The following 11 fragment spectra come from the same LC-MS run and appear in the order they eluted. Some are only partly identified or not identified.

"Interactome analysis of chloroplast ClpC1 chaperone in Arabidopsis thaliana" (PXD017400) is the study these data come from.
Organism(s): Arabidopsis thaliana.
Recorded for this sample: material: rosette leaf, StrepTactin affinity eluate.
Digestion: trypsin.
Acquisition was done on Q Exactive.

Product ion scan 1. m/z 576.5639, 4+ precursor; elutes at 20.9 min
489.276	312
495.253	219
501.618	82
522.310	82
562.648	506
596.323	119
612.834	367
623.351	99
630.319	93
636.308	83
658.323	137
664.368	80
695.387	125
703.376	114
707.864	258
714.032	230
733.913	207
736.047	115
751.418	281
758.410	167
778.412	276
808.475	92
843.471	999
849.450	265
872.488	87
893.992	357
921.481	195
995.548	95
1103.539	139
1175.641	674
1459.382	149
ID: TNVTTTPSPTKPTKPETFISR (0.90)
Fragment assignments:
- 522.310: y4
- 623.351: y5
- 849.450: y7
- 489.276: y8++
- 1175.641: y10
- 751.418: y13++
- 843.471: y15++
- 562.648: y15+++
- 893.992: y16++
- 596.323: y16+++

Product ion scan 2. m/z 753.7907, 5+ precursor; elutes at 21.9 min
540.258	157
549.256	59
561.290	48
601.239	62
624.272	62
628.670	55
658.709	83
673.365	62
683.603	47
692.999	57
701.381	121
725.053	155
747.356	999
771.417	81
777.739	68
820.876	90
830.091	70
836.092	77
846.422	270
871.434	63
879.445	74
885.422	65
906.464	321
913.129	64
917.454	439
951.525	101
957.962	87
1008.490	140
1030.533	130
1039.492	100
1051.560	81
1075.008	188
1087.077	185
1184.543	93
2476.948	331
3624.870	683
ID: IKEWKPKPVVNHNTTQGSGASSTGETLAVPTEASDK (0.60)
Fragment assignments:
- 549.256: y5
- 747.356: y7
- 846.422: y8
- 917.454: y9
- 1030.533: y10
- 1051.560: b19++
- 701.381: b19+++
- 1087.077: b20++
- 725.053: b20+++

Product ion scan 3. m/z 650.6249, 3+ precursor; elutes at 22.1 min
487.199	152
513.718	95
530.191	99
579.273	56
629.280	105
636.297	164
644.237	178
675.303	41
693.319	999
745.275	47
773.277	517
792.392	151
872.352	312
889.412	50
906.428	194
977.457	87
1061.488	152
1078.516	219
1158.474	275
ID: M[+15.9949]VGEN[-17.0265]NEVTANVGGGSSSNK (0.50) or M[+15.9949]VGENN[-17.0265]EVTANVGGGSSSNK (0.20)
Localization is not certain.
Fragment assignments for the first candidate:
- 579.273: y6
- 636.297: y7
- 693.319: y8
- 792.392: y9
- 906.428: y10
- 977.457: y11
- 1078.516: y12
- 530.191: b5
- 644.237: b6
- 773.277: b7
- 872.352: b8
- 1158.474: b11
- 675.303: y8-H2O
- 889.412: y10-NH3
- 1061.488: y12-NH3

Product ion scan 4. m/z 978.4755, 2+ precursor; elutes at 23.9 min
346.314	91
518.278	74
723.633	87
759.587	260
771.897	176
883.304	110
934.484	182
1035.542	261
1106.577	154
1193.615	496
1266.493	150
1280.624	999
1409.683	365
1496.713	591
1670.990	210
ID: IASSTSESSATSETVETLR (0.90)
Fragment assignments:
- 934.484: y8
- 1035.542: y9
- 518.278: y9++
- 1106.577: y10
- 1193.615: y11
- 1280.624: y12
- 1409.683: y13
- 1496.713: y14

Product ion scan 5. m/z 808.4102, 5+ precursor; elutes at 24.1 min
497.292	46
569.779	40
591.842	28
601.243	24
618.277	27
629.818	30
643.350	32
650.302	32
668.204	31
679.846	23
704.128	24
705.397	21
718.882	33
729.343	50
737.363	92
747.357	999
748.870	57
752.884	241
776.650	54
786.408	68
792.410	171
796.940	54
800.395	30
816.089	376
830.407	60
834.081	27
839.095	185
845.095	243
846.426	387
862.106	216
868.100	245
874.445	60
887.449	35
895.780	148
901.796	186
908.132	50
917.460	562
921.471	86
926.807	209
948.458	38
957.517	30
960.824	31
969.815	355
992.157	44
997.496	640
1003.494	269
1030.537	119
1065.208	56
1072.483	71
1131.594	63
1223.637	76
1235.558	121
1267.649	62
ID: GAGSIKEWKPKPVVN[+0.9840]HNTTQGSGASSTGETLAVPTEASDK (0.45) or GAGSIKEWKPKPVVNHN[+0.9840]TTQGSGASSTGETLAVPTEASDK (0.30)
Localization is not certain.
Fragment assignments for the first candidate:
- 650.302: y6
- 747.357: y7
- 846.426: y8
- 917.460: y9
- 1030.537: y10
- 1131.594: y11
- 643.350: b7
- 957.517: b9
- 591.842: b11++
- 796.940: b15++
- 792.410: b23+++
- 1223.637: b24++
- 816.089: b24+++
- 845.095: b25+++
- 926.807: b28+++
- 969.815: b29+++
- 1003.494: b30+++
- 729.343: y7-H2O

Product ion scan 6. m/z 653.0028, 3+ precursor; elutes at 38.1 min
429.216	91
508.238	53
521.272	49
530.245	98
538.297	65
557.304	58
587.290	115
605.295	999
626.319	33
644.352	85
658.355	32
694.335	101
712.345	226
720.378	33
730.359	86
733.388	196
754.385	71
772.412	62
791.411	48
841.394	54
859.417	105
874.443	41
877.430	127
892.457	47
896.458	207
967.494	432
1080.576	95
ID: QVQC[+71.0371]ISFIAYKPPSFTG (0.70)
Fragment assignments:
- 508.238: y5
- 605.295: y6
- 733.388: y7
- 896.458: y8
- 967.494: y9
- 1080.576: y10
- 530.245: b4
- 730.359: b6
- 877.430: b7
- 587.290: y6-H2O
- 712.345: b6-H2O
- 859.417: b7-H2O
- 429.216: internal-PPSF

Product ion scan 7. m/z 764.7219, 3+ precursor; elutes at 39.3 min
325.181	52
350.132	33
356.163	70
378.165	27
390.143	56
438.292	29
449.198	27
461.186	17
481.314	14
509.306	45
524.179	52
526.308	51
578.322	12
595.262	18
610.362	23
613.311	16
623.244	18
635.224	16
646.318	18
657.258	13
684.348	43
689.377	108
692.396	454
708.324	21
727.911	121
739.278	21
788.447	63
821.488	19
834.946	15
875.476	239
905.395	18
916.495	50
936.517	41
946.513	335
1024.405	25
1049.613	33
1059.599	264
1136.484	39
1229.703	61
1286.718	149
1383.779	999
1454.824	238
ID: SQC[+71.0371]AYDVAPGGLLASVYHLTR (0.70)
Fragment assignments:
- 526.308: y4
- 689.377: y5
- 788.447: y6
- 875.476: y7
- 946.513: y8
- 1059.599: y9
- 1229.703: y11
- 1286.718: y12
- 1383.779: y13
- 692.396: y13++
- 1454.824: y14
- 727.911: y14++
- 834.946: y16++
- 916.495: y17++
- 390.143: b3
- 461.186: b4
- 739.278: b6
- 578.322: y10-NH3++
- 378.165: internal-YDV
- 524.179: internal-C[+71.0371]AYD

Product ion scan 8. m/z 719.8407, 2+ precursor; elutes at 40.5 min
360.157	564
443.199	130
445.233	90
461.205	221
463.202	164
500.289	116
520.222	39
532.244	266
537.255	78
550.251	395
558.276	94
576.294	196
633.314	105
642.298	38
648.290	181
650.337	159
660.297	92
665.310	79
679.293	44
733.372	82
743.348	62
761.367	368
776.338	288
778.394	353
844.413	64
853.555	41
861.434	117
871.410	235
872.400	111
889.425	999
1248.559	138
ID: LPSFMGQQPFDTA (0.90)
Fragment assignments:
- 550.251: y5
- 576.294: b5
- 633.314: b6
- 761.367: b7
- 889.425: b8
- 1248.559: b11
- 532.244: y5-H2O
- 660.297: y6-H2O
- 558.276: b5-H2O
- 743.348: b7-H2O
- 871.410: b8-H2O
- 872.400: b8-NH3
- 733.372: a7
- 861.434: a8
- 360.157: internal-PFD
- 461.205: internal-PFDT
- 463.202: internal-PSFM
- 520.222: internal-PSFMG

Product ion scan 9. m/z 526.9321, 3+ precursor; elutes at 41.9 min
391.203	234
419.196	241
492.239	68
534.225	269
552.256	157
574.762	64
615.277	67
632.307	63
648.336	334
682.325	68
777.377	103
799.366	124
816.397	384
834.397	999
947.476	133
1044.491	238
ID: AEAFVNLGEPNIPIA and an aluminium ion in place of three protons (+23.958 Da), position not fixed by the fragments (0.40)
Fragment assignments:
- 777.377: y7
- 834.397: y8
- 947.476: y9
- 419.196: b4
- 632.307: b6
- 1044.491: y10-NH3
- 615.277: b6-NH3

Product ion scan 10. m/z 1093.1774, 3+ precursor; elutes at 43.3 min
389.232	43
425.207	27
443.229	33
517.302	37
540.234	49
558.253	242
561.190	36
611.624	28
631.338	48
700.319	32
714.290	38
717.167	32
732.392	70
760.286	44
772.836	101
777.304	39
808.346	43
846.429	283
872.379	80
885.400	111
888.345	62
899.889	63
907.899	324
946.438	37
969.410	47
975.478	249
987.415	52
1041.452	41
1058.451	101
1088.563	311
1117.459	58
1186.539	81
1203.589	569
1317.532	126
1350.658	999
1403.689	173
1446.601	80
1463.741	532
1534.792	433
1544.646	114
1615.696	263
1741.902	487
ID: DKNAEPTEC[+57.0215]E[+14.0157]EQVAQALFDLENTNQELK (0.45) or DKNAEPTEC[+57.0215]EE[+14.0157]QVAQALFDLENTNQELK (0.45)
Localization is not certain.
Fragment assignments for the first candidate:
- 517.302: y4
- 631.338: y5
- 732.392: y6
- 846.429: y7
- 975.478: y8
- 1088.563: y9
- 1203.589: y10
- 1350.658: y11
- 1463.741: y12
- 1534.792: y13
- 558.253: b5
- 885.400: b8
- 1317.532: b11
- 1544.646: b13
- 772.836: b13++
- 1615.696: b14
- 808.346: b14++
- 872.379: b15++
- 907.899: b16++
- 714.290: b12-H2O++
- 443.229: internal-KNAE
- 760.286: internal-PTEC[+57.0215]E[+14.0157]E

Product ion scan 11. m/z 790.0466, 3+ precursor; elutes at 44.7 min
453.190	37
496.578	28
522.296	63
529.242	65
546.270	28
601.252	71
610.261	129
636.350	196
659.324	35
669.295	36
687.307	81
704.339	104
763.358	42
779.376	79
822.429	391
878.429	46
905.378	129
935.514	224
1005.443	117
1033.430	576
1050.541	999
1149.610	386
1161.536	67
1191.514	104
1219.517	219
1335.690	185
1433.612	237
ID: NREEGTW[+31.9898]QWVDIWNALYR (0.90)
Fragment assignments:
- 636.350: y5
- 822.429: y6
- 935.514: y7
- 1050.541: y8
- 1149.610: y9
- 1335.690: y10
- 529.242: b4
- 687.307: b6
- 905.378: b7
- 453.190: b7++
- 1033.430: b8
- 1219.517: b9
- 610.261: b9++
- 1433.612: b11
- 669.295: b6-H2O
- 601.252: b9-H2O++
- 1005.443: a8
- 1191.514: a9